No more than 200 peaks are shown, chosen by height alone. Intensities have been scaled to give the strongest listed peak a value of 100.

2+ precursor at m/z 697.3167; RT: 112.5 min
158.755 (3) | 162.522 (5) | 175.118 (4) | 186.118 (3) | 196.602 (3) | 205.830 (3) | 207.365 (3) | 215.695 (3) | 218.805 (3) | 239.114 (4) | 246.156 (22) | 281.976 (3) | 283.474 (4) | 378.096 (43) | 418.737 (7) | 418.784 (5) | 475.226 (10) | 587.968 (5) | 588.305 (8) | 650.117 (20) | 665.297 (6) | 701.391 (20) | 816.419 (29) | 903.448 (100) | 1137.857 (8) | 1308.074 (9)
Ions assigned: 175.12 -> y1+, 246.16 -> y2+, 475.23 -> y4+, 588.31 -> y5+, 701.39 -> y6+, 816.42 -> y7+, 903.45 -> y8+, 378.10 -> b3+
Matches:
* DDM(ox)ISDLLNDAR - confident
Mods: oxidation on M3 | Calculated mass: 1392.6191 Da | Precursor mass error: -0.2 ppm | Explained intensity: 71% | Cleavages seen: 8 of 11 | Precursor neutral mass: 1392.619 Da | Residues whose order the peaks leave open: D1-M3, N9-D10

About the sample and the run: The biological material was derived from Carassius carassius. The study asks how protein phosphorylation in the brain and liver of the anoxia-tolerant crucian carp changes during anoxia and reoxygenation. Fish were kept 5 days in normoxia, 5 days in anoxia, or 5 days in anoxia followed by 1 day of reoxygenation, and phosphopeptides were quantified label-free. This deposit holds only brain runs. Conditions of this sample: material: brain; extract: phosphopeptides (TiO2 enrichment). Protease for the digest: trypsin. Source instrument: Q Exactive.